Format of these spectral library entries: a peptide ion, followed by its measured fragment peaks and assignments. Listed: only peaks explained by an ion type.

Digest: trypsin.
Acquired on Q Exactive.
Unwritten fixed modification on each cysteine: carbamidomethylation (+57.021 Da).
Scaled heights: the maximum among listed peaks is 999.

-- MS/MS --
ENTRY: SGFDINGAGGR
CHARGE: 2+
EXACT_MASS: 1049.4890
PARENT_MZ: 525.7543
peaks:
120.0814;999 immonium F
145.0601;62 b2+
158.0921;32 y1-NH3+
175.1191;74 y1+
235.1081;30 int(FD-CO)
263.1026;118 int(FD)
292.1297;71 b3+
320.1259;38 int(GFD)
360.1956;40 y4+
407.1562;155 b4+
417.2197;172 y5+
514.2391;43 y6-NH3+
531.2661;550 y6+
644.3461;308 y7+
759.3734;233 y8+
Confidence: 0.99

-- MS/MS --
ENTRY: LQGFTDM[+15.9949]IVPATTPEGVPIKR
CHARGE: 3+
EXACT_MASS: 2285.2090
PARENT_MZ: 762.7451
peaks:
120.0807;70 immonium F
141.1024;83 int(PA-CO)
169.0975;162 int(PA)
175.1194;160 y1+
181.0965;29 int(TP-H2O)
197.1285;67 int(VP)
199.1068;79 int(TP)
225.1240;41 b2-NH3+
227.1024;83 int(PE)
242.1495;161 b2+
252.1334;131 int(PAT-H2O)
263.0692;54 int(DM[+15.9949])
270.1458;53 int(PAT)
284.1242;30 int(PEG)
299.1713;98 b3+
339.2368;24 int(PIK)
364.1165;103 int(TDM[+15.9949])
376.1548;33 int(DM[+15.9949]I)
383.1909;38 int(PEGV)
496.3247;45 y4-NH3+
511.1855;35 int(FTDM[+15.9949])
513.3519;285 y4+
669.4426;212 y6+
791.3409;34 b7-H2O+
792.3193;27 b7-NH3+
798.4771;133 y7+
809.3508;64 b7+
895.5377;999 y8+
996.5845;63 y9+
1097.6267;51 y10+
1265.7292;527 y12+
Confidence: 0.99

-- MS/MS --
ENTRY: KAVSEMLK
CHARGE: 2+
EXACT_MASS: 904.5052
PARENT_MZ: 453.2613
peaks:
101.1076;58 a1+
102.0558;60 immonium E
104.0535;122 immonium M
129.1029;999 y1-H2O+
130.0868;303 y1-NH3+
143.1179;56 int(AV-CO)
147.1131;360 y1+
169.0968;12 int(VS-H2O)
171.1126;65 int(AV)
182.1291;39 b2-H2O+
183.1138;105 b2-NH3+
187.1080;32 int(VS)
189.0874;24 int(SE-CO)
199.0718;34 int(SE-H2O)
200.1397;47 b2+
217.0825;165 int(SE)
217.1373;27 int(ML-CO)
233.0956;11 int(EM-CO)
242.1869;40 y2-H2O+
245.1317;13 int(ML)
258.1459;35 b5++
260.1974;177 y2+
261.0892;15 int(EM)
281.1974;41 b3-H2O+
282.1819;15 b3-NH3+
298.1410;100 int(VSE-H2O)
299.2074;17 b3+
316.1506;94 int(VSE)
330.1114;18 int(SEM-H2O)
348.1226;215 int(SEM)
387.1892;81 int(AVSE)
391.2384;127 y3+
447.1917;52 int(VSEM)
461.2078;40 int(SEML)
487.2849;13 a5+
497.2726;12 b5-H2O+
498.2585;57 b5-NH3+
502.2744;16 y4-H2O+
515.2834;78 b5+
520.2795;53 y4+
607.3118;209 y5+
628.3076;16 b6-H2O+
629.3007;20 b6-NH3+
646.3232;60 b6+
706.3804;210 y6+
759.4064;12 b7+
777.4194;378 y7+
Confidence: 0.99